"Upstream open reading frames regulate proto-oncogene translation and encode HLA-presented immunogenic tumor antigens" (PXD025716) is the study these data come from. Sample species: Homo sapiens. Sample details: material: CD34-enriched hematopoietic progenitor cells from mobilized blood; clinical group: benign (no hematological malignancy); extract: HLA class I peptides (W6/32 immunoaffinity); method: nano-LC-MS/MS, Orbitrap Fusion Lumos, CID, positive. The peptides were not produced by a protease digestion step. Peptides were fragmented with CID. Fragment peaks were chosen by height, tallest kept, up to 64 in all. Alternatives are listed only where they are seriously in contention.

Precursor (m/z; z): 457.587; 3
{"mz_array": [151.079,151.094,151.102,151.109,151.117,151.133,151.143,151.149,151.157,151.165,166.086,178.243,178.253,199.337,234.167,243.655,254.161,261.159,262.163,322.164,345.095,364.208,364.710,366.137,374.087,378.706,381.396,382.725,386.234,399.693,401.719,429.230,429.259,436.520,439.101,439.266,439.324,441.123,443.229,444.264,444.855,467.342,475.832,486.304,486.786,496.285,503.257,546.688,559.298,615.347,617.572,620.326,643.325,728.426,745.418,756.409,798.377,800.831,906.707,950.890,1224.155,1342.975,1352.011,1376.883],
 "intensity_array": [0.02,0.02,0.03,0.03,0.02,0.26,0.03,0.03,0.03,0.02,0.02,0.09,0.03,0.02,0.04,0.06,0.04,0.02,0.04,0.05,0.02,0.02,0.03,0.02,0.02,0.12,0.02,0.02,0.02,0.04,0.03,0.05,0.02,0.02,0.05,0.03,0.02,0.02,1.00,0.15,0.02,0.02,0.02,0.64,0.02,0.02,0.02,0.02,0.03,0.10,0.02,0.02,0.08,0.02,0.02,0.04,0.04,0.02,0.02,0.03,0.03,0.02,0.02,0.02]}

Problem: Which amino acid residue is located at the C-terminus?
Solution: L/I = leucine or isoleucine.

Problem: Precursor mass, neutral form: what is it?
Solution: 1369.739 Da, calculated as (m/z − 1.00728) × 3.

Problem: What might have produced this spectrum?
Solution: RPLEM[Oxidation]IEPRTL
Probability: 99%

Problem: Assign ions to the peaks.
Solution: 486.304 [y4]; 243.655 [y4++]; 615.347 [y5]; 728.426 [y6]; 559.298 [y9++]; 254.161 [b2]; 496.285 [b4]; 643.325 [b5]; 322.164 [b5++]; 756.409 [b6]; 378.706 [b6++]; 443.229 [b7++]; 620.326 [b10++]; 429.230 [y7-H2O++]

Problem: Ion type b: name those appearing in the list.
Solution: b2, b4, b5, b6, b7 and b10.

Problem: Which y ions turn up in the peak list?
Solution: y4, y5, y6 and y9.

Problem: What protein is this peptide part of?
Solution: Small ribosomal subunit protein uS9 (RPS16, P62249), residues 37 to 47.

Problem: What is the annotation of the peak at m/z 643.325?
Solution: The signal at m/z 643.325 is annotated b5: the first 5 residues (RPLEM), charge 1+.